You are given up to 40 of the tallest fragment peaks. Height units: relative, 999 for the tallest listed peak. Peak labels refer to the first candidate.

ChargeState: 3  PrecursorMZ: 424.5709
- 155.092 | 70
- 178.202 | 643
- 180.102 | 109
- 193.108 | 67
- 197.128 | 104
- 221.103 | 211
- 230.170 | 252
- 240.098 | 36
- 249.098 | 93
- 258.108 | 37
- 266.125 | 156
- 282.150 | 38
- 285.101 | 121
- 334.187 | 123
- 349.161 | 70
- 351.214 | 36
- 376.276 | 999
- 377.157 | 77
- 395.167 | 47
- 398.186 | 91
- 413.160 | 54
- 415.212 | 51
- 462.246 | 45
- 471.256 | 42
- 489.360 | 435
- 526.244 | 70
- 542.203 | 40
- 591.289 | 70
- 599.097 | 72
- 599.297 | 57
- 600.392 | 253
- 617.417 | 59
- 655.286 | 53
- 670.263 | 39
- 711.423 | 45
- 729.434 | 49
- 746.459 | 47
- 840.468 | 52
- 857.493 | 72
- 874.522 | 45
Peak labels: {"376.28": "y1+ +K[TMT6plex]", "489.36": "y2+ +L", "617.42": "y3+ +Q", "746.46": "y4+ +E", "874.52": "y5+ +Q", "398.19": "b3+ +LM[Oxidation]H", "526.24": "b4+ +Q", "655.29": "b5+ +E", "600.39": "y3-NH3+", "729.43": "y4-NH3+", "857.49": "y5-NH3+", "197.13": "b2-CH4SO+", "334.19": "b3-CH4SO+", "462.25": "b4-CH4SO+", "591.29": "b5-CH4SO+", "240.10": "int. QE-H2O", "258.11": "int. QE", "266.13": "int. HQ", "285.10": "int. M[Oxidation]H", "377.16": "int. HQE-H2O", "395.17": "int. HQE", "413.16": "int. M[Oxidation]HQ", "542.20": "int. M[Oxidation]HQE", "230.17": "tag ion"}
Best hit: LM[Oxidation]HQEQLK[TMT6plex], very likely, 90%; or LMH[Oxidation]QEQLK[TMT6plex], long shot, 5%
Positional isomers that this scan does not fully resolve.
Mods: oxidation on M2 and a TMT 6/10/11-plex tag on K8
Chemical formula: C52[13C]4H95N14[15N]O16S
Intensity explained: 66%
From protein: 3-hydroxyanthranilate 3,4-dioxygenase (Haao, Q78JT3)
Residues: 26-33
Protein's organism: Mus musculus
Residues the ladder does not order: L1-H3

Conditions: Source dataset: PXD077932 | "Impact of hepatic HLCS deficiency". The sample originates from Mus musculus. Conditions of this sample: run type: fraction series; material: liver; genotype: Hlcs floxed; time: 24 h fasted; tmt mix: eGFP-injected control and iCre-injected Hlcs liver knockout; fraction: 9. Digestion of the proteins employed trypsin. Acquisition details: instrument Orbitrap Fusion Lumos, fragmentation HCD.